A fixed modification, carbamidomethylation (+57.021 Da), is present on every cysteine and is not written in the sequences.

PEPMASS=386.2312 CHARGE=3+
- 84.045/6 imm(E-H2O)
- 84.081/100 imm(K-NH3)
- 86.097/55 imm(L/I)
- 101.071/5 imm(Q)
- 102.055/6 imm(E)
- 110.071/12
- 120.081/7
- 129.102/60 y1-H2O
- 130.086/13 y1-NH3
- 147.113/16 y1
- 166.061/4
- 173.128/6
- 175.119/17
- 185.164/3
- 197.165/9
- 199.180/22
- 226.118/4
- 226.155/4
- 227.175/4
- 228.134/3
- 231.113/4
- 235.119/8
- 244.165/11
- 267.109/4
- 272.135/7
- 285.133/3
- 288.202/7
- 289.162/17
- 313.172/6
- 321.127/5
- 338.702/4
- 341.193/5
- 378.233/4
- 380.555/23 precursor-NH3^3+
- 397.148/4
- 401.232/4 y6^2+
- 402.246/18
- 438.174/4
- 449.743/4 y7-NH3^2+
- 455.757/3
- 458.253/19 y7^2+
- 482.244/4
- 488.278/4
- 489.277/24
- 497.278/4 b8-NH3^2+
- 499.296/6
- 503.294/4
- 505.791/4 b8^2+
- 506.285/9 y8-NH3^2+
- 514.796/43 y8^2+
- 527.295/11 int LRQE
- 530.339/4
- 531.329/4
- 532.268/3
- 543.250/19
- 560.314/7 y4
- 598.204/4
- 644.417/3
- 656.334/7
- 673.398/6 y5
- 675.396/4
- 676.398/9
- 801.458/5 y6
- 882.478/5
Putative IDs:
- KLNQLRQEK (confidence 0.99)
Calculated mass: 1155.6724 Da | Intensity explained: 56% | Backbone bonds with an ion: 6 of 8 | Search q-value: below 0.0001 | Protein: Coiled-coil domain-containing protein 6 (A0A7M7Q5J5) | Residues: 121-129 | Protein's organism: Nasonia vitripennis | Precursor neutral mass: 1155.672 Da | Order not shown by the fragments: R6-E8

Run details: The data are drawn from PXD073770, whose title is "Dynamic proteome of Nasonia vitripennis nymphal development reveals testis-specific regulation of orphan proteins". Origin (species): Nasonia vitripennis. Protein cleavage by trypsin. The peptides were measured on Q Exactive HF.